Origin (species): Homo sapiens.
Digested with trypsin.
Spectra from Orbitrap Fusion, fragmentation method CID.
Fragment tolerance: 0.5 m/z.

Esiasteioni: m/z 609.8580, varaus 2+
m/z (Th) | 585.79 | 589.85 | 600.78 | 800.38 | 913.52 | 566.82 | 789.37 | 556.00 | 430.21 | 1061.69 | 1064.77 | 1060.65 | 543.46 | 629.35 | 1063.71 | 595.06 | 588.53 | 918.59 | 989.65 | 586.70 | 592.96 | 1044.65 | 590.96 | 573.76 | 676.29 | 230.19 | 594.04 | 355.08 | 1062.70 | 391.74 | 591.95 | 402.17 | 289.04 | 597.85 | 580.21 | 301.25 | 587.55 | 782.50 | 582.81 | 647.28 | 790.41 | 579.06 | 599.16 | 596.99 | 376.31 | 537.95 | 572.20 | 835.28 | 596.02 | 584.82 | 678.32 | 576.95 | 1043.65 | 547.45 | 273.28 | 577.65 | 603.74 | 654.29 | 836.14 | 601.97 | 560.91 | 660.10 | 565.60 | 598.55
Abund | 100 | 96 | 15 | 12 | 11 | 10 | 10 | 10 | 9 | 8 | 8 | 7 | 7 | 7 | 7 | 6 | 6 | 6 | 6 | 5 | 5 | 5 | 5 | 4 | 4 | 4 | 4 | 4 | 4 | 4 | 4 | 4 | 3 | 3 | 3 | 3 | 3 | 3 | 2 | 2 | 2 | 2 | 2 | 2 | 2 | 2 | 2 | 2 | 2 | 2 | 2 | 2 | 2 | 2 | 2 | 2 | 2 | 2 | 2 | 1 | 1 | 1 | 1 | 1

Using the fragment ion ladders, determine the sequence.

A precursor at m/z 609.8580 with charge 2+ means a neutral mass of 1217.701 Da.

y series, read from the C-terminus, beginning at water plus a proton (19.018):
y ion 676.29: +657.27 = a stretch of undetermined residues
y ion 789.37: +113.08 = L/I
y ion 918.59: +129.22 = E
MH+ minus the last y ion: 300.12 = A with the terminal +229.16

b-ion ladder, read starting at the N-terminus, from a single proton (1.007):
b1 301.25: +300.24 = A with the terminal +229.16
b2 430.21: +128.96 = E
b3 543.46: +113.25 = L/I
b5 800.38: +256.92 = a gap, perhaps A + W, or C(+57.02) + P, or E + Q, or R + T
b6 913.52: +113.14 = L/I
b7 1044.65: +131.13 = M
Final b -> MH+ less water: 156.05 = R

These steps get as far as (tmt)-AEL[256.92 Da]LMR, leaving the gaps open. Leu and Ile weigh the same, so both are written L.

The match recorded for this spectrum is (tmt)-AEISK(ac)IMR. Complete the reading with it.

Gap 256.92 -> SK(ac) (257.138)
Its calculated mass is 1217.700 Da, and the precursor gives 1217.701.

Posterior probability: 99%
What each peak is: 600.78 [p-H2O++] | 800.38 [b5] | 913.52 [b6] | 789.37 [y6] | 430.21 [b2] | 543.46 [b3] | 918.59 [y7] | 1044.65 [b7] | 676.29 [y5] | 289.04 [y2-NH3] | 301.25 [b1] | 782.50 [b5-H2O] | 790.41 [y6 13C]